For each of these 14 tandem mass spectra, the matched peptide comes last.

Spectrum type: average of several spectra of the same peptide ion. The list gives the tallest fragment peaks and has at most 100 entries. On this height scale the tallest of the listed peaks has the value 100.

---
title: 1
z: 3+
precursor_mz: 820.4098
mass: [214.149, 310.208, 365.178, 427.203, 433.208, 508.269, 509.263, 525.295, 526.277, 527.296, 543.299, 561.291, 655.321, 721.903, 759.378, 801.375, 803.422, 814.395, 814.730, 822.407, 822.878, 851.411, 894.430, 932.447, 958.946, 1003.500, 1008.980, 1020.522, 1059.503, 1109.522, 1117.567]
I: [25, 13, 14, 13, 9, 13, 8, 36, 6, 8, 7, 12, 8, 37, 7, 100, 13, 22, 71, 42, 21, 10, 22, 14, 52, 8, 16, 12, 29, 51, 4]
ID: QITTVESVPADSDLAEELKEER [90%]
What each peak is: 433.21 (y3) | 561.29 (y4) | 803.42 (y6) | 932.45 (y7) | 1003.50 (y8) | 801.38 (y14++) | 894.43 (y16++) | 958.95 (y17++) | 1109.52 (y20++) | 543.30 (b5) | 759.38 (b7) | 427.20 (b4-NH3) | 525.30 (b5-H2O) | 526.28 (b5-NH3) | 655.32 (b6-NH3) | 214.15 (a2) | 814.40 (parent-H2O+++) | 814.73 (parent-NH3+++)

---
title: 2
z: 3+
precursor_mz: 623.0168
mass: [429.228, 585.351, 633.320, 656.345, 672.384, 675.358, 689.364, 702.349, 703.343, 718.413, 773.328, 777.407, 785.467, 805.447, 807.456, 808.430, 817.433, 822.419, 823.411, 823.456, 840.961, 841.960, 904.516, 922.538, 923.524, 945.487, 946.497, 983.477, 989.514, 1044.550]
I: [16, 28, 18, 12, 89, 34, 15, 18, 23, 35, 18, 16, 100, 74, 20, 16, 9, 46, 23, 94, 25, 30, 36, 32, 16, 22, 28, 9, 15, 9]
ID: SVLVHSLSVC(+57.02)ISLLDPK [90%]
What each peak is: 585.35 (y5) | 672.38 (y6) | 785.47 (y7) | 945.49 (y8) | 1044.55 (y9) | 840.96 (y15++) | 823.46 (b8) | 922.54 (b9) | 718.41 (b7-H2O) | 805.45 (b8-H2O) | 904.52 (b9-H2O) | 689.36 (b13-H2O++) | 429.23 (SLLD internal)

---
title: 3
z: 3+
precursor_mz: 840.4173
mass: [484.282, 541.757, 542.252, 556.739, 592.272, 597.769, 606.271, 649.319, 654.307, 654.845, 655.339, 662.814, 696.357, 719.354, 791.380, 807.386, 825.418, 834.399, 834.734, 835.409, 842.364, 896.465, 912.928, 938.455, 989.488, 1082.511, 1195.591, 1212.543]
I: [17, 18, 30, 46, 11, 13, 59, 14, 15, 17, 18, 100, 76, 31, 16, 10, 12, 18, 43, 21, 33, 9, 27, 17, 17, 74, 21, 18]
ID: SPDGGKPEQTDVLIGSNQPDTVHK [90%]
What each peak is: 484.28 (y4) | 696.36 (y6) | 938.46 (y8) | 1082.51 (y10) | 541.76 (y10++) | 1195.59 (y11) | 654.85 (y12++) | 989.49 (y18++) | 542.25 (b6) | 556.74 (b11++) | 606.27 (b12++) | 662.81 (b13++) | 719.35 (b14++) | 791.38 (b16++) | 807.39 (y7-NH3) | 654.31 (b13-NH3++) | 834.40 (parent-H2O+++) | 834.73 (parent-NH3+++) | 655.34 (y12++ M+1)

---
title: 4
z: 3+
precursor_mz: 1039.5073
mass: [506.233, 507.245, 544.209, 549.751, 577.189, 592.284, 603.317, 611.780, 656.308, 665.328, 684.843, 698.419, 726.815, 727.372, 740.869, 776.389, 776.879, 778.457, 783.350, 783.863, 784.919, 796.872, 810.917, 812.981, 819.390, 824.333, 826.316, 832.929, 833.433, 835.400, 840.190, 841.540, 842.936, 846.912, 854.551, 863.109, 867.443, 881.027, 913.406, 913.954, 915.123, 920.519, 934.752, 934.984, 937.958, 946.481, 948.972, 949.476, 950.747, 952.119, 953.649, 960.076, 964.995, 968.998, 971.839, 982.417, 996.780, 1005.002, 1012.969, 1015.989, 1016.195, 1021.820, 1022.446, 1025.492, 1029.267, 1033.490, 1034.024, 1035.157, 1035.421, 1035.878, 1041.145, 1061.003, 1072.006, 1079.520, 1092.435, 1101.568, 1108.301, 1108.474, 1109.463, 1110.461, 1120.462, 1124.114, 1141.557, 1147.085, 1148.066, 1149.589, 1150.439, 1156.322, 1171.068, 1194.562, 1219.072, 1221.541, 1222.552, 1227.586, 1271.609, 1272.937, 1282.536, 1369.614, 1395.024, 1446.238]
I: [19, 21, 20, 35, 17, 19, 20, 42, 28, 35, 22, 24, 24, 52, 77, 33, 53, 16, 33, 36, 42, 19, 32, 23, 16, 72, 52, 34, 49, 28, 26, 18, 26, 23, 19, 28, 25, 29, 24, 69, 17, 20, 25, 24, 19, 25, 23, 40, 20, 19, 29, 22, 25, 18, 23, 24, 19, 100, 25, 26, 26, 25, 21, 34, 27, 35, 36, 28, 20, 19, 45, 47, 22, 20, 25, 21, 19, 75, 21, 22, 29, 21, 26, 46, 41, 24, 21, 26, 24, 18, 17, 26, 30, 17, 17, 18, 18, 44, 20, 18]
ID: QDLNHTNQFIVGLALC(+57.02)ALGNIC(+57.02)SAEMAR [90%]
What each peak is: 506.23 (y4) | 824.33 (y7) | 1108.47 (y10) | 1221.54 (y11) | 726.82 (y13++) | 783.35 (y14++) | 549.75 (b9++) | 740.87 (b13++) | 776.39 (b14++) | 832.93 (b15++) | 1005.00 (b18++) | 1147.09 (b21++) | 776.88 (b14++ M+1) | 783.86 (y14++ M+1) | 833.43 (b15++ M+1) | 1109.46 (y10 M+1) | 1110.46 (y10 M+2) | 1222.55 (y11 M+1)

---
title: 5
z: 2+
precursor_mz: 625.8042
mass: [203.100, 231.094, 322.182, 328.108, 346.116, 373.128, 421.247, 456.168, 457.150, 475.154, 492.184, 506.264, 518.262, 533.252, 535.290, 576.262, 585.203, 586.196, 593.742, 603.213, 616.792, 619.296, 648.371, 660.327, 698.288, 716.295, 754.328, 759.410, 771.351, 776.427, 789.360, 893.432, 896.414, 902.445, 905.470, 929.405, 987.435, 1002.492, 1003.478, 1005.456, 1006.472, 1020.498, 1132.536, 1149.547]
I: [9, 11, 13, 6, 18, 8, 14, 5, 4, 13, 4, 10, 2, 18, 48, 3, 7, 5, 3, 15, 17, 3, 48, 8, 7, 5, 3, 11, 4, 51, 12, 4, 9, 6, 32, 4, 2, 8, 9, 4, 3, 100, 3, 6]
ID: TEDEQLNVFR [99%]
What each peak is: 322.18 (y2) | 421.25 (y3) | 535.29 (y4) | 648.37 (y5) | 776.43 (y6) | 905.47 (y7) | 1020.50 (y8) | 1149.55 (y9) | 231.09 (b2) | 346.12 (b3) | 475.15 (b4) | 603.21 (b5) | 716.30 (b6) | 929.41 (b8) | 518.26 (y4-NH3) | 759.41 (y6-NH3) | 1002.49 (y8-H2O) | 1003.48 (y8-NH3) | 328.11 (b3-H2O) | 457.15 (b4-H2O) | 585.20 (b5-H2O) | 586.20 (b5-NH3) | 698.29 (b6-H2O) | 203.10 (a2) | 616.79 (parent-H2O++) | 373.13 (DEQ internal)

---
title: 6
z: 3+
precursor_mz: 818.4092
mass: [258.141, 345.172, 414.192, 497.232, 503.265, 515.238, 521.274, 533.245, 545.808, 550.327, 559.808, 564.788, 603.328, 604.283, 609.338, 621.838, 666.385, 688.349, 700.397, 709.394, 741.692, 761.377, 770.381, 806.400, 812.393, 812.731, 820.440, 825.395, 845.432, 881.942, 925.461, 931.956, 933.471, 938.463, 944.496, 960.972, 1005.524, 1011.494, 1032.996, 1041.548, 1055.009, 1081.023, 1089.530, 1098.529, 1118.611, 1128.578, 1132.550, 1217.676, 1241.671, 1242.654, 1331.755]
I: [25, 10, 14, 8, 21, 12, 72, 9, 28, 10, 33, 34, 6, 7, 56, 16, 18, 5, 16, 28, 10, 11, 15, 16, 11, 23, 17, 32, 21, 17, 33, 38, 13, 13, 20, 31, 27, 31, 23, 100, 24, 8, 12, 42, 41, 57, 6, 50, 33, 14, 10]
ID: SGLSSTASLFEGHQLC(+57.02)LDYLVR [90%]
What each peak is: 550.33 (y4) | 938.46 (y7) | 825.40 (y13++) | 881.94 (y14++) | 925.46 (y15++) | 960.97 (y16++) | 1011.49 (y17++) | 1055.01 (y18++) | 1098.53 (y19++) | 770.38 (y20+++) | 258.14 (b3) | 345.17 (b4) | 533.25 (b6) | 604.28 (b7) | 1089.53 (y19-H2O++) | 414.19 (b5-H2O) | 515.24 (b6-H2O) | 812.39 (parent-H2O+++) | 812.73 (parent-H2O+++ M+1)

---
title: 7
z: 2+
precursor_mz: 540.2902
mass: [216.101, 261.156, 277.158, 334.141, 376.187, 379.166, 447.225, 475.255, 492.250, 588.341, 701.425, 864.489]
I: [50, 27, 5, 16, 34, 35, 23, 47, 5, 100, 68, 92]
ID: TNYLLVDNK [99%]
What each peak is: 261.16 (y2) | 376.19 (y3) | 475.26 (y4) | 588.34 (y5) | 701.43 (y6) | 864.49 (y7) | 216.10 (b2) | 379.17 (b3) | 492.25 (b4) | 277.16 (YL internal)

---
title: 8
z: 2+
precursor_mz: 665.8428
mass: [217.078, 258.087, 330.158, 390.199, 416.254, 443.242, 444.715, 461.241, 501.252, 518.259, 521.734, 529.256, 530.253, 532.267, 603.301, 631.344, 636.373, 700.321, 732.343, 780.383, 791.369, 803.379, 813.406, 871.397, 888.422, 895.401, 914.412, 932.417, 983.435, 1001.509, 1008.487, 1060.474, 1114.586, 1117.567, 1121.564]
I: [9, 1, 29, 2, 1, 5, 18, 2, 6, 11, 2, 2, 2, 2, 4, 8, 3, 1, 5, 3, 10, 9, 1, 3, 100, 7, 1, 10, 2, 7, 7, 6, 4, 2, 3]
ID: SELLPC(+57.02)IGATNR [99%]
What each peak is: 390.20 (y3) | 461.24 (y4) | 518.26 (y5) | 631.34 (y6) | 791.37 (y7) | 888.42 (y8) | 444.72 (y8++) | 1001.51 (y9) | 501.25 (y9++) | 1114.59 (y10) | 217.08 (b2) | 330.16 (b3) | 443.24 (b4) | 700.32 (b6) | 813.41 (b7) | 871.40 (y8-NH3) | 258.09 (PC(+57.02) internal)

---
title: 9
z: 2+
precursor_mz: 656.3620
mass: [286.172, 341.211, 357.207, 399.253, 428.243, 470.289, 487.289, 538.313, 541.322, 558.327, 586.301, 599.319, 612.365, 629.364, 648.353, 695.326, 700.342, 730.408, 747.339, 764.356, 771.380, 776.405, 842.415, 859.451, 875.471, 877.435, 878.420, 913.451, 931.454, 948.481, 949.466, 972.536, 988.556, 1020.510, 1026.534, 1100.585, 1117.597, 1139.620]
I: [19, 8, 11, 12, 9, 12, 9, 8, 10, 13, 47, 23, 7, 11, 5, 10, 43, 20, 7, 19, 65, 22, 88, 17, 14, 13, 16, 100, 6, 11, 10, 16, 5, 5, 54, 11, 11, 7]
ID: TAILAAANPAWGR [99%]
What each peak is: 586.30 (y5) | 700.34 (y6) | 771.38 (y7) | 842.42 (y8) | 913.45 (y9) | 1026.53 (y10) | 1139.62 (y11) | 286.17 (b3) | 399.25 (b4) | 470.29 (b5) | 541.32 (b6) | 612.37 (b7)

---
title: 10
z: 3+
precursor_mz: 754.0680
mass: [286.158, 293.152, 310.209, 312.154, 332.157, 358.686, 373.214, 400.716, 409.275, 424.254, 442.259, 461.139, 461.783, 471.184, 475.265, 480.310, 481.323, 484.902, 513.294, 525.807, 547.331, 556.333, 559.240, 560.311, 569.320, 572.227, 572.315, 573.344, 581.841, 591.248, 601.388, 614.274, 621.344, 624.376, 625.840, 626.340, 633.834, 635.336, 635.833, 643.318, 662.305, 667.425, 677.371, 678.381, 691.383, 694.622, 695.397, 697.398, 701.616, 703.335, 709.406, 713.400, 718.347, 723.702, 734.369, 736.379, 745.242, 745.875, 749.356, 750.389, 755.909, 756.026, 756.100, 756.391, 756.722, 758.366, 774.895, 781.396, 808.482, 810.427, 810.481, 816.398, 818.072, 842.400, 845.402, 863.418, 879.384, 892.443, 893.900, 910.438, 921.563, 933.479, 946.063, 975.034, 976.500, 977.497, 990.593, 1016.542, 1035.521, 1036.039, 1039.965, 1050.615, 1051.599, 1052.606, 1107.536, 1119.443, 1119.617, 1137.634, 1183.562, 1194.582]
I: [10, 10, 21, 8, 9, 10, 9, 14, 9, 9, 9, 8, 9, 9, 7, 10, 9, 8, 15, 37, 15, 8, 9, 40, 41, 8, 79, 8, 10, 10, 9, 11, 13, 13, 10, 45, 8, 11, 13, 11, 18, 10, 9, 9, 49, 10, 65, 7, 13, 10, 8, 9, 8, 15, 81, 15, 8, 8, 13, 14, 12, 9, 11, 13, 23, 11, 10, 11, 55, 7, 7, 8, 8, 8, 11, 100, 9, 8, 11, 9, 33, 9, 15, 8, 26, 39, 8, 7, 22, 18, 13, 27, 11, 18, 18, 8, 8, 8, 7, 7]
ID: PVIVASQLLESM(+15.99)IEYPTPTR [99%]
What each peak is: 373.21 (y3) | 286.16 (y5++) | 734.37 (y6) | 863.42 (y7) | 976.50 (y8) | 310.21 (b3) | 409.28 (b4) | 480.31 (b5) | 695.40 (b7) | 808.48 (b8) | 921.56 (b9) | 1050.62 (b10) | 1137.63 (b11) | 358.69 (y6-H2O++) | 845.40 (y7-H2O) | 678.38 (b7-NH3) | 1119.62 (b11-H2O) | 442.26 (SQLL internal)

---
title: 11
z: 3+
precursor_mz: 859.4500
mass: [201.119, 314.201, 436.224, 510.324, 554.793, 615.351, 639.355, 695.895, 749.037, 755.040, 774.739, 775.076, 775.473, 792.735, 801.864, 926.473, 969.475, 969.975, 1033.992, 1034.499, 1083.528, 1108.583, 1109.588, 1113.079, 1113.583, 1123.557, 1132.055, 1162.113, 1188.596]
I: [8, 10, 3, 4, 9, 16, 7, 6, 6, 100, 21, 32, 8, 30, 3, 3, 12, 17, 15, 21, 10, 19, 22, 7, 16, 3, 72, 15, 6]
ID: SLLPVESETDDLHDHIIILGFGR [90%]
What each peak is: 436.22 (y4) | 775.47 (y7) | 695.90 (y12++) | 969.48 (y17++) | 1033.99 (y18++) | 1083.53 (y19++) | 1132.06 (y20++) | 755.04 (y20+++) | 1188.60 (y21++) | 792.74 (y21+++) | 201.12 (b2) | 314.20 (b3) | 510.32 (b5) | 639.36 (b6) | 1123.56 (y20-NH3++) | 969.98 (y17++ M+1) | 1034.50 (y18++ M+1)

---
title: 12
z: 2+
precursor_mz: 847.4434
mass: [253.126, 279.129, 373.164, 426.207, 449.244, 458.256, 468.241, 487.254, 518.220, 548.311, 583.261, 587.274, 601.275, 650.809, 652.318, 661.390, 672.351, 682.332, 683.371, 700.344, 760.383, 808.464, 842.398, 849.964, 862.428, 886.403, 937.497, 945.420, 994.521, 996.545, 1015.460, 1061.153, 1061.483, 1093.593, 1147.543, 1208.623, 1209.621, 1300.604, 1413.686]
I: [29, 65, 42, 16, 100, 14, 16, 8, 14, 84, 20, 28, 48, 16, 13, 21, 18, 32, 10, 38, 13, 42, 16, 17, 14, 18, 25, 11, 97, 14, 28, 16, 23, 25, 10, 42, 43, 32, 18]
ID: SIGDIDVGEFIVPVPH [99%]
What each peak is: 253.13 (y2) | 449.24 (y4) | 548.31 (y5) | 661.39 (y6) | 808.46 (y7) | 937.50 (y8) | 994.52 (y9) | 1093.59 (y10) | 1208.62 (y11) | 373.16 (b4) | 601.28 (b6) | 700.34 (b7) | 886.40 (b9) | 468.24 (b5-H2O) | 583.26 (b6-H2O) | 682.33 (b7-H2O) | 1015.46 (b10-H2O) | 672.35 (a7) | 1209.62 (y11 M+1)

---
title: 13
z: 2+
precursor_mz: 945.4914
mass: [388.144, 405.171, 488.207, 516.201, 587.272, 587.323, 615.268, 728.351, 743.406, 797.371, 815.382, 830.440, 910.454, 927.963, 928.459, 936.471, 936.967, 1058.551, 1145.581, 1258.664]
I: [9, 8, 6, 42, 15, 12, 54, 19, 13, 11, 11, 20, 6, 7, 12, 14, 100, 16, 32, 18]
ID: QFEQVLSLN(+0.98)SGVGHFVK [90%]
What each peak is: 587.32 (y5) | 743.41 (y7) | 830.44 (y8) | 1058.55 (y10) | 1145.58 (y11) | 1258.66 (y12) | 405.17 (b3) | 388.14 (b3-NH3) | 516.20 (b4-NH3) | 615.27 (b5-NH3) | 728.35 (b6-NH3) | 815.38 (b7-NH3) | 928.46 (b8-NH3) | 936.47 (parent-H2O++) | 936.97 (parent-NH3++)

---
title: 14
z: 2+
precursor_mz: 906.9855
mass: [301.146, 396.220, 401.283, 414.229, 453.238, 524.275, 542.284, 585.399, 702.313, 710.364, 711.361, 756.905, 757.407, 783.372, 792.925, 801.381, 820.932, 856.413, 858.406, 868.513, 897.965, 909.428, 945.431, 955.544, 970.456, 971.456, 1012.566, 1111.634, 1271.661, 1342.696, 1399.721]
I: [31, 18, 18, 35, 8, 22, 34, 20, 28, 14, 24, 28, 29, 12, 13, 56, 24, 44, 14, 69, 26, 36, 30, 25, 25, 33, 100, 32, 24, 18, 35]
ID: TAGAIGAC(+57.02)VGSPADLALIR [99%]
What each peak is: 401.28 (y3) | 585.40 (y5) | 868.51 (y8) | 955.54 (y9) | 1012.57 (y10) | 1111.63 (y11) | 1271.66 (y12) | 1342.70 (y13) | 1399.72 (y14) | 756.91 (y15++) | 820.93 (y17++) | 301.15 (b4) | 414.23 (b5) | 542.28 (b7) | 702.31 (b8) | 801.38 (b9) | 858.41 (b10) | 945.43 (b11) | 396.22 (b5-H2O) | 453.24 (b6-H2O) | 524.28 (b7-H2O) | 783.37 (b9-H2O) | 897.97 (parent-H2O++) | 757.41 (y15++ M+1)

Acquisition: The sample under study is from Zea mays. Ion dissociation was performed by CID.